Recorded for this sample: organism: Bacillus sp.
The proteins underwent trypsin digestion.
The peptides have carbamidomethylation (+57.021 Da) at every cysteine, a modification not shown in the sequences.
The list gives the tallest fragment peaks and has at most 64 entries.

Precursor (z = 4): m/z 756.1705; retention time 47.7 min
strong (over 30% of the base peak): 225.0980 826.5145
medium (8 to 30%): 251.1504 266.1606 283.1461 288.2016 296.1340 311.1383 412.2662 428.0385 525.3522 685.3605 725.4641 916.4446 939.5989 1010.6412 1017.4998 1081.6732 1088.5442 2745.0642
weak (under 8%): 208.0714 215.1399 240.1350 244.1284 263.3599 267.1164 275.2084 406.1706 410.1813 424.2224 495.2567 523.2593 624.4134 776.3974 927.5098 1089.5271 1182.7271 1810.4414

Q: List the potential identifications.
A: SHANIGTIGHVDHGKTTLTAAITTVLHKK, 0.99

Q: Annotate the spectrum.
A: b2 at 225.0980; y7 at 826.5145; b3 at 296.1340; int(HK) at 266.1606; y3 at 412.2662; y8 at 939.5989; y9 at 1010.6412; y4 at 525.3522; y6 at 725.4641; y10 at 1081.6732; int(LH) at 251.1504; b8-H2O at 776.3974; b5 at 523.2593; b4 at 410.1813; y2 at 275.2084; y11 at 1182.7271; y5 at 624.4134; int(TI) at 215.1399; int(TAA) at 244.1284

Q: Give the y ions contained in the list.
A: y2, y3, y4, y5, y6, y7, y8, y9, y10 and y11.

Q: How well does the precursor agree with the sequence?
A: The calculated m/z comes out at 756.1703, for an error of +0.3 ppm.

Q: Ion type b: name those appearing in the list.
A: b2, b3, b4 and b5.

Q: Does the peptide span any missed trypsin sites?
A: 2 altogether: after K15 and K28.